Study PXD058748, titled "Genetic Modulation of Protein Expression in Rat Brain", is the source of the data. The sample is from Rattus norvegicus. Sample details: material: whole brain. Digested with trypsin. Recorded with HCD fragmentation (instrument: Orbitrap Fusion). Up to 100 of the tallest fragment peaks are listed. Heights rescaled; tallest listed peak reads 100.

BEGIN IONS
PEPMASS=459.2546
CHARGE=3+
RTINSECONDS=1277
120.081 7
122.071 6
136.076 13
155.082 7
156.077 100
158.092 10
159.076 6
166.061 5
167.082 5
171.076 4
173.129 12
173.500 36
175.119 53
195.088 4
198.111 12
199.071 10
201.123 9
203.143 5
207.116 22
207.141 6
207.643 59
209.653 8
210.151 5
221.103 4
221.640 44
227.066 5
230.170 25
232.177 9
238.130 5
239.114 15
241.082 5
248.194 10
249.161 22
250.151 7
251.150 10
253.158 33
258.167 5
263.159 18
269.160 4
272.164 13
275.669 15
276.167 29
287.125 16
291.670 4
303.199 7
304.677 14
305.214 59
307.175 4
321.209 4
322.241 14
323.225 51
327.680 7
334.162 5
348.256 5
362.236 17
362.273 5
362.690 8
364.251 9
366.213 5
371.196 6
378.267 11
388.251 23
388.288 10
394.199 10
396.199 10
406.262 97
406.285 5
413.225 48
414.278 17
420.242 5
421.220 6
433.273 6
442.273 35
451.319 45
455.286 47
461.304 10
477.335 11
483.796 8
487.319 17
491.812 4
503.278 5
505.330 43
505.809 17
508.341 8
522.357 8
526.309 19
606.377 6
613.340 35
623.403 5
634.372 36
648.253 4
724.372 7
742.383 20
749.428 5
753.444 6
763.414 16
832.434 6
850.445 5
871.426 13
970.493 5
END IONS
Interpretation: (tmtpro)-TVEESLHTR, near certain
PTMs: a TMTpro tag on the N-terminus; Error: -0.6 ppm; Cleavages seen: 8 of 8; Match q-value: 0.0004; From protein: Calcium and integrin-binding protein 1 (Cib1, Q9R010); Protein's organism: Rattus norvegicus; Order taken from the database: none
Annotated peaks:
158.092  y_1-NH3
175.119  y_1
198.111  y_3-H2O(2+)
207.116  y_3(2+)
276.167  y_2
305.214  cleaved tag
307.175  y_5(2+)
362.690  y_6-H2O(2+)
378.267  a_1
396.199  y_3-NH3
406.262  b_1
413.225  y_3
477.335  a_2
487.319  b_2-H2O
505.330  b_2
526.309  y_4
606.377  a_3
613.340  y_5
634.372  b_3
724.372  y_6-H2O
742.383  y_6
763.414  b_4
832.434  b_5-H2O
850.445  b_5
871.426  y_7
970.493  y_8